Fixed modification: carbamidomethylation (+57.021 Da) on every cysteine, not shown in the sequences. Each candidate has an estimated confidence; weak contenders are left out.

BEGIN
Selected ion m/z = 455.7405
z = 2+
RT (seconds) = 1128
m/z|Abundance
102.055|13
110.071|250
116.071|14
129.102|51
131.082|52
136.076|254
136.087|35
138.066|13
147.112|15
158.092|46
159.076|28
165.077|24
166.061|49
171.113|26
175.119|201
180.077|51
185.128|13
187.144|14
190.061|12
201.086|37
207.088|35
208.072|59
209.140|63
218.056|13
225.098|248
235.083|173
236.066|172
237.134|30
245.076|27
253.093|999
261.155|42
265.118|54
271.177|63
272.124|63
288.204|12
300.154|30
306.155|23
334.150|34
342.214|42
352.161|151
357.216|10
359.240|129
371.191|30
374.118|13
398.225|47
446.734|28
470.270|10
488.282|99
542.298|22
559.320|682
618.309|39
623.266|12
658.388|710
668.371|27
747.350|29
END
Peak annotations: 102.055 = immonium E, 110.071 = immonium H, 158.092 = y1-NH3, 171.113 = int VA, 175.119 = y1, 185.128 = int AL, 201.086 = int AE, 209.140 = int HV-CO, 225.098 = a2, 235.083 = b2-H2O, 237.134 = int HV, 253.093 = b2, 271.177 = y2-NH3, 272.124 = int AEA, 288.204 = y2, 300.154 = int VAE, 334.150 = b3-H2O, 342.214 = y3-NH3, 352.161 = b3, 359.240 = y3, 371.191 = int VAEA, 398.225 = y7++, 446.734 = parent-H2O++, 470.270 = y4-H2O, 488.282 = y4, 542.298 = y5-NH3, 559.320 = y5, 658.388 = y6
Putative peptide: DHVAEALR
P(correct): 99%
Formula: C38H63N13O13
Theoretical neutral mass: 909.4668 Da
Share of listed intensity explained: 78%
Measured neutral mass: 909.466 Da
Residues whose order the peaks leave open: none

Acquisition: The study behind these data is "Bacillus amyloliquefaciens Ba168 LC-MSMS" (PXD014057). Sample origin: Bacillus amyloliquefaciens. Sample conditions: strain: Ba168 (CGMCC 6462); material: culture supernatant proteins; medium: inorganic nitrogen medium (glucose, ammonium sulfate); time: 72 h; extract: ammonium sulfate precipitate, tryptic digest. Enzyme used for proteolysis: trypsin. Spectra were acquired on Q Exactive.